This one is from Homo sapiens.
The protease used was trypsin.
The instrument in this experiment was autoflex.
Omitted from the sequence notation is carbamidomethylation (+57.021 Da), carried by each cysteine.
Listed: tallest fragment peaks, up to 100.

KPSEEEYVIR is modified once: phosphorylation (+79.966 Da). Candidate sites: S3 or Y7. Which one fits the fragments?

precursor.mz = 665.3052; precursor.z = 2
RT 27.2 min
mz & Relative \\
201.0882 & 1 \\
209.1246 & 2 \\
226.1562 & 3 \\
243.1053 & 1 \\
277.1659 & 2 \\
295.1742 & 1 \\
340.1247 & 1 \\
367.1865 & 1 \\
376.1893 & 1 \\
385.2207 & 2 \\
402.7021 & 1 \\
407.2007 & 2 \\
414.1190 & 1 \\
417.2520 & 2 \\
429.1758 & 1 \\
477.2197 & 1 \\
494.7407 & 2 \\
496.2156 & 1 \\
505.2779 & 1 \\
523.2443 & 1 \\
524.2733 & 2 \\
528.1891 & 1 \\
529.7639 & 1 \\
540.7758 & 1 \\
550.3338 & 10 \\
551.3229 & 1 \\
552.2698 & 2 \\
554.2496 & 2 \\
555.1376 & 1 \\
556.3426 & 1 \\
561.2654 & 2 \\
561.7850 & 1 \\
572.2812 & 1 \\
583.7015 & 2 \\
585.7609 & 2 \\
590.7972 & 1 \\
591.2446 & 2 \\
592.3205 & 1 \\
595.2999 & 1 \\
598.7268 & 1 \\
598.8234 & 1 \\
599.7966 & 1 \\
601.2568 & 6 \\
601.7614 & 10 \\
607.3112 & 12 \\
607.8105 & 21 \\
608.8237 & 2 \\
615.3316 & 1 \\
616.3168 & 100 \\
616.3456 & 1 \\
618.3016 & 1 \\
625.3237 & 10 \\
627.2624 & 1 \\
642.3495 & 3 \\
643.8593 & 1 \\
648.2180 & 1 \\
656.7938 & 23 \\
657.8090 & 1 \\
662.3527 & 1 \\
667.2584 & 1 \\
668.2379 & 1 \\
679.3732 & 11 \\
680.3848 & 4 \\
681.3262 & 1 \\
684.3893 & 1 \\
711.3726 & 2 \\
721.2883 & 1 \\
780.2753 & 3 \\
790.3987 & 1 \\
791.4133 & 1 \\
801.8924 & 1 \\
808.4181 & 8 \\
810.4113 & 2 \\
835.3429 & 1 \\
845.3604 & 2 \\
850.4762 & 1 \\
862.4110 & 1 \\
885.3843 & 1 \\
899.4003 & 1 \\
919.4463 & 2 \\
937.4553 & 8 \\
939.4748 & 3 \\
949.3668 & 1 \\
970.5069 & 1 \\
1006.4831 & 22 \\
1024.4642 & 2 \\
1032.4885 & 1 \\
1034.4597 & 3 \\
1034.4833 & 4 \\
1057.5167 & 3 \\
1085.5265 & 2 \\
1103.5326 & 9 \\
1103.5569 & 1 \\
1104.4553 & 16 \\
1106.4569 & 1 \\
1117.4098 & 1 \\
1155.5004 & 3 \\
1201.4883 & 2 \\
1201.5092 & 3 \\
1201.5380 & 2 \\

The site that agrees with y4 at 550.3338, y5 at 679.3732 and y6 at 808.4181 is S3 and not Y7. The residue carrying it is S3: KPS(+79.97)EEEYVIR.

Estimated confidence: confident, 99%
Explained peaks:
550.3338: y4
679.3732: y5
808.4181: y6
937.4553: y7
1104.4553: y8
1201.5092: y9
601.2568: y9 2+
226.1562: b2
780.2753: b6
1155.5004: b9
662.3527: y5-NH3
790.3987: y6-H2O
919.4463: y7-H2O
1006.4831: y8-H3PO4
1103.5326: y9-H3PO4
552.2698: y9-H3PO4 2+
209.1246: b2-NH3
295.1742: b3-H3PO4
845.3604: b7-H3PO4
1057.5167: b9-H3PO4
616.3168: prec-H3PO4 2+
656.7938: prec-NH3 2+